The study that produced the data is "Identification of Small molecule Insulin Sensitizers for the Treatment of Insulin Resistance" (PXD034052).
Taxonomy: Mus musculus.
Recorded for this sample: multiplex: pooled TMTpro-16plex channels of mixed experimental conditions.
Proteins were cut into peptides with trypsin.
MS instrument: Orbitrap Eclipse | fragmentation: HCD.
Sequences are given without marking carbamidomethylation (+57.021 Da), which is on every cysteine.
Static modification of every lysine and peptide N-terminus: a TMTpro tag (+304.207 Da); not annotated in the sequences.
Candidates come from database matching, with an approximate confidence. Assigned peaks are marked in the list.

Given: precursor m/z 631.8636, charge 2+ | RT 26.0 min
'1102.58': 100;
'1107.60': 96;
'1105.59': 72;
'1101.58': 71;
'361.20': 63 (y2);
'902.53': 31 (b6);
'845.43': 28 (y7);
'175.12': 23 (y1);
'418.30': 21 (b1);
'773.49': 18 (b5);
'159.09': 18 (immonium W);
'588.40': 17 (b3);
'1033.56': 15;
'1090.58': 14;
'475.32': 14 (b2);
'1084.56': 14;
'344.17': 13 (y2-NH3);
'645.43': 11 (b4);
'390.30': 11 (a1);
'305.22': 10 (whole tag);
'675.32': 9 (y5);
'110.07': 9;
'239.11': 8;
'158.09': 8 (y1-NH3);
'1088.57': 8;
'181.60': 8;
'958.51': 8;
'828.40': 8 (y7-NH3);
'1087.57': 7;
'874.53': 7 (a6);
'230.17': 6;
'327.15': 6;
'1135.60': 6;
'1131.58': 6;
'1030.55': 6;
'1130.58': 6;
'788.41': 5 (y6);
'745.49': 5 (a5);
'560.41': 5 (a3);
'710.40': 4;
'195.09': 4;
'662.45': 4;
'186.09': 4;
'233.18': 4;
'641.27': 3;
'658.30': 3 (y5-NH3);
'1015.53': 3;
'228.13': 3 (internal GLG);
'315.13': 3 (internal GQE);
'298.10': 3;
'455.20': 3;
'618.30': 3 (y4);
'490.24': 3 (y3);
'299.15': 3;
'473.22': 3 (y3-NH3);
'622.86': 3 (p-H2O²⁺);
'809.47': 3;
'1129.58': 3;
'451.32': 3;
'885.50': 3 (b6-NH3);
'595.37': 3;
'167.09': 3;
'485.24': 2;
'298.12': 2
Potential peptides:
#1 LGLGQEWR: 99%
Modifications: only the fixed ones | Formula: C51[13C]7H92N14[15N]2O15 | Calculated monoisotopic mass: 1261.7104 Da | Mass error: +1.8 ppm | Matched intensity: 40% | Backbone bonds with an ion: 7 of 7 | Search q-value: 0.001 | Protein match: Multifunctional procollagen lysine hydroxylase and glycosyltransferase LH3 (Plod3, Q9R0E1) | Precursor neutral mass: 1261.713 Da